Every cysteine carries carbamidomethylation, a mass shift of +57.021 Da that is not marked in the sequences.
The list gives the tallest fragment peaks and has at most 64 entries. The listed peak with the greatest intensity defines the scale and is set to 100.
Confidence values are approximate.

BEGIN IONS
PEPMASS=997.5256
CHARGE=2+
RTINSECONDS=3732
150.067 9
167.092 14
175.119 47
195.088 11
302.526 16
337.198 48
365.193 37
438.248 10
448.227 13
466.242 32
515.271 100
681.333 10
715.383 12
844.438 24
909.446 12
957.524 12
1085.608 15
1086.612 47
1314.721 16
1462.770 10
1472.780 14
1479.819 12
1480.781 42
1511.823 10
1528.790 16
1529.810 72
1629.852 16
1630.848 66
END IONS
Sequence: GLGHTGGTLDKLESIPGWR
Reliability: confident, 99%
Calculated mass: 1993.0381 Da | Precursor mass error: -0.7 ppm | Matched intensity: 59% | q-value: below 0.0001 | Neutral mass: 1993.037 Da
Peak labels: 515.271 -> y4, 337.198 -> a4, 175.119 -> y1, 365.193 -> b4, 466.242 -> b5, 844.438 -> y7, 1629.852 -> y15, 1528.790 -> y14, 1085.608 -> y9, 167.092 -> int GH-CO, 448.227 -> b5-H2O, 715.383 -> y6, 909.446 -> b10, 957.524 -> y8, 195.088 -> int GH, 438.248 -> a5, 681.333 -> b8, 1462.770 -> b15-NH3

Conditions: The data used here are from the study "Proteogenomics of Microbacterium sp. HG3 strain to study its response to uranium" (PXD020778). Taxon: Microbacterium sp. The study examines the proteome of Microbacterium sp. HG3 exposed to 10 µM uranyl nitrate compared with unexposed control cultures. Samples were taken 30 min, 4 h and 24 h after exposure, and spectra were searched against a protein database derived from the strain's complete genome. Experimental condition: strain: HG3. Cleaved with trypsin. MS used: Q Exactive HF.